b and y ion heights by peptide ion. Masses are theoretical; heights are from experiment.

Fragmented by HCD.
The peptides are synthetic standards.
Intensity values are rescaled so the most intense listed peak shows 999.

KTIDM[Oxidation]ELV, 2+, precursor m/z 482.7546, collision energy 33
118.09, 799 y1;
230.15, 50 b2;
231.17, 200 y2;
303.15, 240 b5++;
343.23, 150 b3;
360.21, 20 y3;
367.67, 170 b6++;
458.26, 260 b4;
605.30, 240 b5;
734.34, 999 b6;
847.42, 200 b7

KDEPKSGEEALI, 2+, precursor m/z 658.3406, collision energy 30
132.10, 140 y1;
244.13, 170 b2;
245.19, 370 y2;
373.17, 430 b3;
470.22, 60 b4;
500.73, 160 b9++;
536.25, 909 b10++;
592.79, 999 b11++;
598.32, 160 b5;
871.42, 90 b8;
943.51, 200 y9;
1000.46, 130 b9;
1071.50, 699 b10;
1184.58, 210 b11;
1187.58, 120 y11

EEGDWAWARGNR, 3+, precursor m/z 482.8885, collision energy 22
251.65, 20 y4++;
259.09, 50 b2;
287.16, 120 y5++;
346.18, 10 y3;
380.20, 460 y6++;
415.72, 879 y7++;
508.76, 779 y8++;
566.28, 150 y9++;
594.79, 999 y10++;
659.31, 50 y11++

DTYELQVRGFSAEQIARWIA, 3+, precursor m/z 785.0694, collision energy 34
203.14, 276 y2;
217.08, 448 b2;
380.15, 172 b3;
509.19, 379 b4;
545.32, 207 y4;
616.36, 620 y5;
622.27, 86 b5;
729.44, 603 y6;
752.90, 258 y13++;
802.44, 413 y14++;
857.50, 448 y7;
866.47, 792 y15++;
923.01, 999 y16++;
982.99, 775 b17++;
986.54, 138 y8;
987.53, 810 y17++;
1005.50, 86 b8;
1062.52, 327 b9;
1069.06, 568 y18++;
1076.03, 276 b18++;
1144.61, 86 y10;
1209.59, 69 b10

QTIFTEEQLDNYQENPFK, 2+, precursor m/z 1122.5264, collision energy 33
147.11, 150 y1;
230.11, 749 b2;
294.18, 140 y2;
343.20, 400 b3;
391.23, 999 y3;
490.27, 160 b4;
505.28, 539 y4;
634.32, 370 y5;
720.36, 50 b6;
762.38, 320 y6;
849.40, 40 b7;
925.44, 290 y7;
977.46, 40 b8;
1039.48, 500 y8;
1090.54, 80 b9;
1154.51, 639 y9;
1267.60, 430 y10;
1395.65, 250 y11;
1524.70, 230 y12;
1653.74, 110 y13;
1754.79, 90 y14

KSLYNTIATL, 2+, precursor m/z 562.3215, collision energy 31
132.10, 460 y1;
216.13, 20 b2;
233.15, 999 y2;
303.67, 40 b5++;
304.19, 70 y3;
329.22, 50 b3;
354.19, 80 b6++;
410.73, 40 b7++;
446.25, 30 b8++;
492.28, 40 b4;
496.77, 60 b9++;
606.32, 80 b5;
707.37, 709 b6;
820.46, 509 b7;
891.49, 639 b8;
992.54, 160 b9

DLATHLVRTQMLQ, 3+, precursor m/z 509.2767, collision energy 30
147.08, 569 y1;
229.12, 100 b2;
260.16, 70 y2;
300.16, 40 b3;
401.20, 20 b4;
453.76, 10 b8++;
504.29, 30 b9++;
538.26, 30 b5;
563.31, 50 y9++;
568.31, 999 b10++;
613.84, 10 y10++;
633.83, 739 b11++;
649.36, 80 y11++;
651.35, 50 b6;
690.38, 200 b12++;
750.41, 20 b7;
776.41, 10 y6;
875.48, 20 y7;
988.56, 20 y8;
1135.62, 30 b10;
1266.66, 30 b11

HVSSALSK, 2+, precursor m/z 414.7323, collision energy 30
147.11, 529 y1;
234.14, 839 y2;
237.13, 999 b2;
347.23, 80 y3;
411.20, 100 b4;
482.24, 629 b5;
592.33, 979 y6;
595.32, 290 b6;
682.35, 80 b7;
691.40, 609 y7

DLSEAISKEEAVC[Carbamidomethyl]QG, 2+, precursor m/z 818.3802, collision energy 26
204.10, 380 y2;
229.12, 200 b2;
316.15, 70 b3;
364.13, 999 y3;
445.19, 60 b4;
463.20, 90 y4;
516.23, 430 b5;
534.23, 50 y5;
551.77, 70 b10++;
587.29, 140 b11++;
629.31, 230 b6;
636.82, 50 b12++;
716.35, 90 b7;
716.83, 40 b13++;
920.41, 60 y8;
973.48, 90 b9;
1007.45, 280 y9;
1102.53, 190 b10;
1120.53, 130 y10;
1173.56, 200 b11;
1191.57, 90 y11;
1272.63, 340 b12;
1432.66, 60 b13

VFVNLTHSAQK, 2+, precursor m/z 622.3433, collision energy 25
147.11, 140 y1;
247.14, 879 b2;
275.17, 70 y2;
346.21, 200 b3;
433.24, 180 y4;
449.74, 180 b8++;
460.26, 100 b4;
499.27, 999 y9++;
570.30, 190 y5;
572.81, 579 y10++;
573.34, 60 b5;
671.35, 500 y6;
674.39, 30 b6;
784.43, 220 y7;
811.45, 80 b7;
898.48, 729 b8;
969.52, 90 b9;
997.54, 699 y9;
1097.57, 200 b10;
1144.61, 40 y10

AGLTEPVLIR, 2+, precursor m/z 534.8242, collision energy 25
129.07, 10 b2;
175.12, 40 y1;
242.15, 140 b3;
288.20, 30 y2;
299.21, 80 y5++;
343.20, 120 b4;
363.73, 10 y6++;
401.29, 30 y3;
414.25, 50 y7++;
470.79, 60 y8++;
472.24, 130 b5;
500.36, 20 y4;
597.41, 999 y5;
726.45, 330 y6;
827.50, 470 y7;
940.58, 10 y8;
997.60, 10 y9

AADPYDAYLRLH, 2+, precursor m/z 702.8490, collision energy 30
143.08, 120 b2;
156.08, 200 y1;
258.11, 160 b3;
269.16, 60 y2;
355.16, 50 b4;
386.73, 20 y6++;
425.26, 120 y3;
444.24, 20 y7++;
518.22, 30 b5;
525.77, 60 y8++;
538.35, 160 y4;
574.30, 999 y9++;
631.81, 250 y10++;
633.25, 40 b6;
701.41, 240 y5;
704.29, 30 b7;
772.45, 330 y6;
867.35, 20 b8;
887.47, 470 y7;
1050.54, 210 y8;
1136.54, 40 b10;
1147.59, 260 y9;
1249.62, 40 b11;
1262.62, 30 y10